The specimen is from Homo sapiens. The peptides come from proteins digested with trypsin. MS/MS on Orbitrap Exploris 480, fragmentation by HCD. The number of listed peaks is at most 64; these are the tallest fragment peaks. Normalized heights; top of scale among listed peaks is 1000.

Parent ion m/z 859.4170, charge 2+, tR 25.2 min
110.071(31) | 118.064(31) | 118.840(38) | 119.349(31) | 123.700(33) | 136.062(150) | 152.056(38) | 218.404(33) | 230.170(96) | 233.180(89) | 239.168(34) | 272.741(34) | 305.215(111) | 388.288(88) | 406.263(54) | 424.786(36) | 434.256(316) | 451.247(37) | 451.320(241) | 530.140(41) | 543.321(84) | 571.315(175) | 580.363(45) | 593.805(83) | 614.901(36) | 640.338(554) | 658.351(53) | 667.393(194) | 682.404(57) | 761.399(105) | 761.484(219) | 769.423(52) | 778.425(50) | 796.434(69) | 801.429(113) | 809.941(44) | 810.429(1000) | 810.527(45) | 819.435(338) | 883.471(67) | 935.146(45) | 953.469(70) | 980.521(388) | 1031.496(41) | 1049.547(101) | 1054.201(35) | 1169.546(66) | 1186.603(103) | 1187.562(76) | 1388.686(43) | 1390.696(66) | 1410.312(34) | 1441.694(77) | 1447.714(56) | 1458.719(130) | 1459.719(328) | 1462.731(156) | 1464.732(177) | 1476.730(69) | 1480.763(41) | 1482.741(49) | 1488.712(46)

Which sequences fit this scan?
[+304.2071]-EHS[+79.9663]PSESEK[+304.2071]
Est. probability: 0.99

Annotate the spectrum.
imm(H) = 110.071; tag ion = 305.215; a1 = 406.263; b1 = 434.256; y1 = 451.320; a2 = 543.321; b2 = 571.315; y2 = 580.363; y8-H3PO4^2+ = 593.805; b3-H3PO4 = 640.338; y3 = 667.393; y4-H2O = 778.425; y4 = 796.434; prec-H3PO4^2+ = 810.429; y5 = 883.471; b6-H3PO4 = 953.469; y6 = 980.521; y7-H3PO4 = 1049.547; b8-H3PO4 = 1169.546; y8-H3PO4 = 1186.603